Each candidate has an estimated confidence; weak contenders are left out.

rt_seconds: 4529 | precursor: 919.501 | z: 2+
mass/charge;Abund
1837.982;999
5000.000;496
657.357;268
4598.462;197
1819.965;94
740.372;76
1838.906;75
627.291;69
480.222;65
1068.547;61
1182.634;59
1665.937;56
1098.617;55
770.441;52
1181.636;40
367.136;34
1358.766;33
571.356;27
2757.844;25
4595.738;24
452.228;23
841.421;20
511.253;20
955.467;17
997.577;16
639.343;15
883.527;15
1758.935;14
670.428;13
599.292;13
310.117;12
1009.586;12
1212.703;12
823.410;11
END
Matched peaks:
657.357: y7
770.441: y8 +I
883.527: y9 +I
997.577: y10 +N
1098.617: y11 +T
1358.766: y13 +FI
1665.937: y16 +HGI
310.117: b3 +GDH
367.136: b4 +G
480.222: b5 +I
627.291: b6 +F
740.372: b7 +I
841.421: b8 +T
955.467: b9 +N
1068.547: b10 +I
1181.636: b11 +I
639.343: y7-H2O
823.410: b8-H2O
452.228: a5
599.292: a6
1837.982: p
511.253: int. PGGIAD
1182.634: b11 13C
Top candidate: GDHGIFITNIIPGGIADK, very high, 99%
Modifications: none
Chemical formula: C83H132N22O25
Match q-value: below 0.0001
Precursor neutral mass: 1836.987 Da
Order not shown by the fragments: G1-D2, P12-K18

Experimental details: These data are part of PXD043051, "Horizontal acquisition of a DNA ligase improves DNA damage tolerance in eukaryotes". Sample species: Adineta vaga. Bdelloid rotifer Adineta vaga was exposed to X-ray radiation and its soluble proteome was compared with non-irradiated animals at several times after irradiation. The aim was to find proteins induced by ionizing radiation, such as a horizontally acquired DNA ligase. Conditions of this sample: material: whole animal soluble protein extract. The peptides result from digestion with trypsin. MS used: timsTOF Pro.